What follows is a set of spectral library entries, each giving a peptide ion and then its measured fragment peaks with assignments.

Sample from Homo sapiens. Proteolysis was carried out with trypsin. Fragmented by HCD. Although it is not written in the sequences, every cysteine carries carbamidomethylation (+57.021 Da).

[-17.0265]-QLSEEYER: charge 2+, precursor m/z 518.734
129.103 77
136.076 216 Imm-Y
149.046 88
167.056 130
175.120 390 y1
189.088 224 internal-SE-CO
197.129 313 a2
199.072 212 internal-SE-H2O
217.083 404 internal-SE
223.109 72
225.124 137 b2
239.096 61
259.093 61 internal-EE
262.152 860
281.053 76
299.063 768
304.163 277 y2
312.157 152 b3
328.115 67 internal-SEE-H2O
344.978 151
346.125 120 internal-SEE
359.030 121
374.151 68
388.667 62
397.671 142 y6-H2O^2
415.038 161
423.190 113 b4-H2O
467.227 716 y3
500.725 82
578.259 186 y4-H2O
596.270 999 y4
689.288 69
702.300 201
707.302 194 y5-H2O
725.314 305 y5
774.285 737
788.428 167
794.335 74 y6-H2O
812.344 253 y6
875.458 157
Conf.: 99%